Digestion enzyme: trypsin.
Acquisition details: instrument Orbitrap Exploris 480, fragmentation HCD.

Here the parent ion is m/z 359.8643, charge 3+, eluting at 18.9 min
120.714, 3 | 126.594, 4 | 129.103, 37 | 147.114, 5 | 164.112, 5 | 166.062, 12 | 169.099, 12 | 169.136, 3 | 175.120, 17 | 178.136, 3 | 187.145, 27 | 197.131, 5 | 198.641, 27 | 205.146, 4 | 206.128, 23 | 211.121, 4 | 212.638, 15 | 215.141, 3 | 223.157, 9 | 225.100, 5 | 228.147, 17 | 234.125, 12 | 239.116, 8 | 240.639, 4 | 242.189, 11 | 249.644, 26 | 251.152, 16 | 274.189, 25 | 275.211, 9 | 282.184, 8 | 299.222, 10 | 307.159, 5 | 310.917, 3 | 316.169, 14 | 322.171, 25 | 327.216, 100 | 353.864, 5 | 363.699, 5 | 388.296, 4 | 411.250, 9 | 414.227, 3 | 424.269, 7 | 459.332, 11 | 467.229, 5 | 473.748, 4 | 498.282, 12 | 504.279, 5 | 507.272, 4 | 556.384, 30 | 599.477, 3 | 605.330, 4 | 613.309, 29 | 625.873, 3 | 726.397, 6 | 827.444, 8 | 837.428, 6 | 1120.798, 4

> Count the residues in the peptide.
Length: 9 residues.

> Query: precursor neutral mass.
From (m/z − 1.00728) × 3 we get 1076.571 Da.

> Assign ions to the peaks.
y1 (175.12) | y3++ (206.13) | a2 (223.16) | y4-H2O++ (240.64) | y4++ (249.64) | b2 (251.15) | y2 (274.19) | y5++ (307.16) | y8+++ (322.17) | precursor-H2O+++ (353.86) | y6++ (363.70) | y3 (411.25) | y7++ (414.23) | HTLD internal (467.23) | y8-H2O++ (473.75) | y4 (498.28) | y5 (613.31) | y6 (726.40) | y7 (827.44)

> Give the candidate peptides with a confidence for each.
LHTLDSHVR
Estimated confidence: confident, 99%